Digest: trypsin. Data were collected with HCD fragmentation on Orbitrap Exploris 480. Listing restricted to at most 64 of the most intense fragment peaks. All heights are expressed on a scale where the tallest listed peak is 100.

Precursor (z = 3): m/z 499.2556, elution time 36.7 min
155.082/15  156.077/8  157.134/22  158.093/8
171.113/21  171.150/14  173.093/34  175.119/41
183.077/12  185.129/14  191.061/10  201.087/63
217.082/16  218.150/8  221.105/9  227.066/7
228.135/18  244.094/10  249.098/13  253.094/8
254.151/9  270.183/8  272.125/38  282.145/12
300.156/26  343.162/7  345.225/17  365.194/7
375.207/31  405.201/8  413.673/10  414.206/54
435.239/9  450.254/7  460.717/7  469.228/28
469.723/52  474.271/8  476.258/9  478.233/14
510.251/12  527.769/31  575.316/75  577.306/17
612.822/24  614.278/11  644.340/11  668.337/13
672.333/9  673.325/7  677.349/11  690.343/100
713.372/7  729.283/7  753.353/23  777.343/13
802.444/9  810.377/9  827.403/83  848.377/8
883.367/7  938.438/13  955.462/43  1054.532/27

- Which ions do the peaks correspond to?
  175.119 → y1 +R
345.225 → y3 +AV
474.271 → y4 +E
575.316 → y5 +T
690.343 → y6 +N(deam)
827.403 → y7 +H
414.206 → y7^2
955.462 → y8 +Q
478.233 → y8^2
1054.532 → y9 +V
527.769 → y9^2
577.306 → y10^2 +V
612.822 → y11^2 +A
677.349 → y12^2 +E
272.125 → b3 +AAE
343.162 → b4 +A
158.093 → y1-NH3
672.333 → y6-H2O
810.377 → y7-NH3
405.201 → y7-H2O^2
938.438 → y8-NH3
469.228 → y8-H2O^2
469.723 → y8-NH3^2
668.337 → y12-H2O^2
171.113 → int AV
173.093 → int AE-CO
183.077 → int AE-H2O
201.087 → int AE
217.082 → int N(deam)T
228.135 → int VQ
253.094 → int HN(deam)
270.183 → int AVV
282.145 → int EAV-H2O
300.156 → int EAV
365.194 → int VQH

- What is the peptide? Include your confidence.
  AAEAVVQHN(deam)TEAVR, probability 0.99

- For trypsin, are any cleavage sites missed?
  Zero.

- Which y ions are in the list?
  y1, y3, y4, y5, y6, y7, y8, y9, y10, y11 and y12.